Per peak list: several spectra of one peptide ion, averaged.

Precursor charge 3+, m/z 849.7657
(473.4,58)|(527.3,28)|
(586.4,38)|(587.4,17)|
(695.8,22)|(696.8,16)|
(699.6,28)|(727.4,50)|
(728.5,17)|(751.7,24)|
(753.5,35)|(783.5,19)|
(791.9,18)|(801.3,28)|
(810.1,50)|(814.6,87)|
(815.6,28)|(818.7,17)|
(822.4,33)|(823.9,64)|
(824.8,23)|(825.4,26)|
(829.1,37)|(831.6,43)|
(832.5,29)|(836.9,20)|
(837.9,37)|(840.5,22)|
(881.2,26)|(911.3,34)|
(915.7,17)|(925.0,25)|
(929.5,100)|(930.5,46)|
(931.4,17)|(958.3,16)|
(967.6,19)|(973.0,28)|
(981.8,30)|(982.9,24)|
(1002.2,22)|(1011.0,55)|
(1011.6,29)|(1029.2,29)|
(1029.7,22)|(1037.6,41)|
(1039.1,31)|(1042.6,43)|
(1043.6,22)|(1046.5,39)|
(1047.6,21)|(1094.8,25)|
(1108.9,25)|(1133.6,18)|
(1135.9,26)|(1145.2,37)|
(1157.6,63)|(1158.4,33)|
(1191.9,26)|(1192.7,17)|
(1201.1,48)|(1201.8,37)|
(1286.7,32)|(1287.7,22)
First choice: SKDPVSLDGFSQEDLDDLINVIK
Match probability: 99%
Could also be: none in contention
Molecular formula: C111H179N27O41
Explained intensity: 59%
Backbone bonds with an ion: 14 of 22
Protein match: FACT complex subunit pob3 (pob3, O94529)
Fragment assignments: 473.4 [y_4], 586.4 [y_5], 814.6 [y_7], 929.5 [y_8], 1042.6 [y_9], 1157.6 [y_10], 1286.7 [y_11], 751.7 [y_13 2+], 911.3 [y_16 2+], 967.6 [y_17 2+], 1011.0 [y_18 2+], 527.3 [b_5], 727.4 [b_7], 1046.5 [b_10], 1133.6 [b_11], 695.8 [b_13 2+], 753.5 [b_14 2+], 810.1 [b_15 2+], 925.0 [b_17 2+], 981.8 [b_18 2+], 1201.1 [b_22 2+], 1002.2 [y_18-H2O 2+], 1029.2 [b_19-H2O 2+], 699.6 [y_6 or y_12-NH3 2+], 825.4 [b_8-NH3 or y_14 2+], 587.4 [y_5 M+1], 728.5 [b_7 M+1], 815.6 [y_7 M+1], 930.5 [y_8 M+1], 1043.6 [y_9 M+1], 1047.6 [b_10 M+1], 1158.4 [y_10 M+1], 1287.7 [y_11 M+1]

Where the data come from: This sample is of Schizosaccharomyces pombe origin. The spectra were recorded with CID fragmentation. Expect fragment mass errors of up to 0.5 m/z.